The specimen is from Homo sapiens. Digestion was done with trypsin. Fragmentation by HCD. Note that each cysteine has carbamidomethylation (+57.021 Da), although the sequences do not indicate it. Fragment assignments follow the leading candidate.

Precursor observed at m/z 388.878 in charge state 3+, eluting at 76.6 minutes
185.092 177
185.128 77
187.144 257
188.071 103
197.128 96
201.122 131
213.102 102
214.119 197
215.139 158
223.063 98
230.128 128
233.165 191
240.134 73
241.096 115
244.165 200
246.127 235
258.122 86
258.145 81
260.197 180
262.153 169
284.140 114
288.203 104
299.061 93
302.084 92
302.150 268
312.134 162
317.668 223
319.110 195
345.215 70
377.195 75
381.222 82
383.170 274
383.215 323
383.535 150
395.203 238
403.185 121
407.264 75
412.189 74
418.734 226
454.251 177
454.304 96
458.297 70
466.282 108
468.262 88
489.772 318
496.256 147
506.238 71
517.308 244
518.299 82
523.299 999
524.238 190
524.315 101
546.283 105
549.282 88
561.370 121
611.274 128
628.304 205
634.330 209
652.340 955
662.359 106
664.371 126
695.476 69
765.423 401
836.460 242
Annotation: {"y3 +YRK": 466.28, "y4 +G": 523.30, "y4++": 262.15, "y5 +E": 652.34, "y6 +L": 765.42, "y6++": 383.22, "y7 +A": 836.46, "y7++": 418.73, "y8++ +A": 454.25, "y9++ +A": 489.77, "b2 +WA": 258.12, "y5-H2O": 634.33, "y5-H2O++": 317.67, "a2": 230.13, "internal AL": 185.13, "internal AAA": 214.12, "internal GYR": 377.20, "internal EGYR": 506.24}
Peptide candidates:
  WAAALEGYRK - high
Calculated monoisotopic mass: 1163.6087 Da | Stretches of unproven order: Y8-K10